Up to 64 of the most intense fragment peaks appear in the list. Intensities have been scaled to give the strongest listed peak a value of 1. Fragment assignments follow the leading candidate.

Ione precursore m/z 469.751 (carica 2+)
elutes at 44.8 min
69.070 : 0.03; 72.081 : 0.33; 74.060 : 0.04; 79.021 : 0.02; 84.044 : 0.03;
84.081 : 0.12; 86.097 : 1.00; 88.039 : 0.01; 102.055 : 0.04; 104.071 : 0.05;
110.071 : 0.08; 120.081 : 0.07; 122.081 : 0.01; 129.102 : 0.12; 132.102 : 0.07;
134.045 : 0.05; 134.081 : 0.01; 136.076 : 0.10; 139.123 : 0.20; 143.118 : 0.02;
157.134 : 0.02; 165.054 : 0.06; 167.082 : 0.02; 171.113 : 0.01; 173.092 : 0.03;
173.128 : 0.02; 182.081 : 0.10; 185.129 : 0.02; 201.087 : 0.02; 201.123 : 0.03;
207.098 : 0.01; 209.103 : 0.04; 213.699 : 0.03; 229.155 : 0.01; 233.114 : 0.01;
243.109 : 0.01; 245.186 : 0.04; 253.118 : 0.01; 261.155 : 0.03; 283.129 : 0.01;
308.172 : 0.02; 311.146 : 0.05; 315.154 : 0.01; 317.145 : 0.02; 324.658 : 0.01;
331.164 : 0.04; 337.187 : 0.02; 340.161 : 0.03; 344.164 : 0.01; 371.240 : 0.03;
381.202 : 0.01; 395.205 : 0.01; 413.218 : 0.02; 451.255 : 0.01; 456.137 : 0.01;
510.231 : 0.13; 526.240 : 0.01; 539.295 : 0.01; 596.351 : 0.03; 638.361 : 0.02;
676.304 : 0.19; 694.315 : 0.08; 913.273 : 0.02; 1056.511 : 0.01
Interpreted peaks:
132.102	y(1)
245.186	y(2)
209.103	b(2)
308.172	b(3)
395.205	b(4)
510.231	b(5)
694.315	b(7)
676.304	b(7)-H2O
143.118	internal-AV-CO
171.113	internal-AV
173.128	internal-SI-CO
201.123	internal-SI
72.081	imm V
86.097	imm L/I
88.039	imm D
110.071	imm H
Proposed peptide: HAVSDPSIL
Assignment confidence: 0.95
Theoretical neutral mass: 937.4869 Da
Share of listed intensity explained: 55%
Backbone bonds with an ion: 6 of 8
Protein's organism: Homo sapiens
Order taken from the database: H1-A2, P6-S7

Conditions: Organisms in this study: Homo sapiens and Human immunodeficiency virus 1. The study examines how HLA-C*12:02-restricted CD8+ T cells select an HIV-1 Pol escape mutant (PolV472A) and how KIR2DL2+ NK cells recognise cells infected with it. HLA class I immunopeptidomes were profiled from CD4.221-C*12:02 cells infected with wild-type NL4-3 or the PolV472A mutant virus, each sample split into odd and even HPLC fraction pools. Sample conditions: strain: CD4.221-C*12:02; material: B lymphoblastoid cells; treatment: HIV-1 NL4-3 PolV472A infection; genotype: virus Pol V472A mutant; time: 3 days post infection; extract: HLA class I peptides (W6/32 immunoprecipitation); fraction: odd fraction pool. The samples were not digested with a protease. Run on Q Exactive HF.